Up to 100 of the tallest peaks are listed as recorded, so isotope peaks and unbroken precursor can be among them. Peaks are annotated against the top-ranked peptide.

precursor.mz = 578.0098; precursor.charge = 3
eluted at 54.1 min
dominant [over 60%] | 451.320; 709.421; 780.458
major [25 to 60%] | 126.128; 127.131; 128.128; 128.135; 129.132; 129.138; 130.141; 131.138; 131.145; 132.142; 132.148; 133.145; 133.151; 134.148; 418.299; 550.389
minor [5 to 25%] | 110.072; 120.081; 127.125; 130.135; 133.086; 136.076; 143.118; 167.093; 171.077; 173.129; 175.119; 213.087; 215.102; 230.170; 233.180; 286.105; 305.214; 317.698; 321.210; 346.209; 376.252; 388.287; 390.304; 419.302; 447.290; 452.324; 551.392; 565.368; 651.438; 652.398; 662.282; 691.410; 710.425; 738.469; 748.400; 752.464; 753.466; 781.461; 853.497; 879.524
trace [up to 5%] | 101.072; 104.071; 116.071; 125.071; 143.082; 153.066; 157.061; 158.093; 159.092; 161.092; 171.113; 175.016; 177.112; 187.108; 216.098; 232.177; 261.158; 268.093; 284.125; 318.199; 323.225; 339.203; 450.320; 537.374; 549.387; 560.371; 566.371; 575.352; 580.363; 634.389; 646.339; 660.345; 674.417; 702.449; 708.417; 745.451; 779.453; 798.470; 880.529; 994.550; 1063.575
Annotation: 451.320 y1 +K[TMTpro], 550.389 y2 +V, 651.438 y3 +T, 738.469 y4 +S, 853.497 y5 +D, 418.299 b1 +[TMTpro]-L, 565.368 b2 +F, 652.398 b3 +S, 709.421 b4 +G, 780.458 b5 +A, 879.524 b6 +V, 994.550 b7 +D, 634.389 b3-H2O, 691.410 b4-H2O, 1063.575 b8-H2O, 390.304 a1, 537.374 a2, 752.464 a5, 143.118 AV-CO internal, 171.113 AV internal, 187.108 VD-CO internal, 215.102 VD internal, 216.098 SGA internal, 120.081 immonium F, 305.214 intact tag, 126.128 reporter, 127.125 reporter, 127.131 reporter, 128.128 reporter, 128.135 reporter, 129.132 reporter, 129.138 reporter, 130.135 reporter, 130.141 reporter, 131.138 reporter, 131.145 reporter, 132.142 reporter, 132.148 reporter, 133.145 reporter, 133.151 reporter, 134.148 reporter, 419.302 b1+i, 452.324 y1+i, 551.392 y2+i, 566.371 b2+i, 710.425 b4+i, 753.466 a5+i, 781.461 b5+i, 880.529 b6+i
Assignment: [TMTpro]-LFSGAVDSTVK[TMTpro] (confidence 99%)
Modifications: a TMTpro tag on the N-terminus and a TMTpro tag on K11
Molecular formula: C66[13C]14H132N14[15N]4O23
Calculated monoisotopic mass: 1731.0064 Da
Precursor error: +0.7 ppm
Explained intensity: 80%
Cleavages seen: 10 of 10
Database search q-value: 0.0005
Source protein: E3 ubiquitin-protein ligase TRAF7 (TRAF7, Q6Q0C0)
Position in protein: 656-666
Taxon: Homo sapiens
Precursor neutral mass: 1731.008 Da
Order not shown by the fragments: none

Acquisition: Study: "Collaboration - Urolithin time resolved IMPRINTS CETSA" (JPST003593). The sample was prepared from Homo sapiens. Time-resolved IMPRINTS-CETSA was used to profile changes in protein thermal stability and abundance in HEK293 cells treated with urolithin. Cells from three biological replicates treated with DMSO or urolithin for 30 min, 2 h, 6 h and 12 h were heated and multiplexed with TMT16 labels, and each multiplex was fractionated before LC-MS. Proteolysis was carried out with trypsin. Note that the data were acquired on Q Exactive with HCD fragmentation.